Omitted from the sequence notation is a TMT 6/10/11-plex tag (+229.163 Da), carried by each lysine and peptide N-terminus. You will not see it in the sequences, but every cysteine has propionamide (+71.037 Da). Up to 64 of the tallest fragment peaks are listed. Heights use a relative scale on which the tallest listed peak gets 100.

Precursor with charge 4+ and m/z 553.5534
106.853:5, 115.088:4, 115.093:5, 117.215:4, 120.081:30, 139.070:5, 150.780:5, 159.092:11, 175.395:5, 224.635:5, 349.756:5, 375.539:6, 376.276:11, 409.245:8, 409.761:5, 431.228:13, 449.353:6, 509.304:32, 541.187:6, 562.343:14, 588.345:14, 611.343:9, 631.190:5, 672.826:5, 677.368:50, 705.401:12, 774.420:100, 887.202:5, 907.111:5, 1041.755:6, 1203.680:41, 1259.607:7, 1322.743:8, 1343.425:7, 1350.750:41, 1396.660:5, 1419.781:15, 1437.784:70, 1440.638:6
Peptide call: DKDISWFSPN[+0.9840]GEK
Assignment confidence: 99%
Runners-up: -
Mass error: +0.8 ppm
Backbone bonds with an ion: 8 of 12
Protein match: Neural cell adhesion molecule 1 (Ncam1, P13595)
Protein positions: 49-61
Protein's organism: Mus musculus
Precursor neutral mass: 2210.184 Da
Peak annotations:
376.276 y1
562.343 y3
677.368 y4
774.420 y5
431.228 y6^2
409.245 b3^2
509.304 b5^2
1203.680 b6
1350.750 b7
1437.784 b8
1419.781 b8-18
120.081 imm. F
159.092 imm. W

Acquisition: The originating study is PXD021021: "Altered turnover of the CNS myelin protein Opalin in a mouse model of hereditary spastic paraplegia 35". In terms of species, the sample is from Mus musculus. Sample details: material: brain myelin; mixed conditions: wild type and FA2H knockout at 6, 13 and 17 months. Peptides were generated by digestion with trypsin. The instrument in this experiment was LTQ Orbitrap Velos. Fragments with a clear isotope pattern were recalculated as singly charged ions.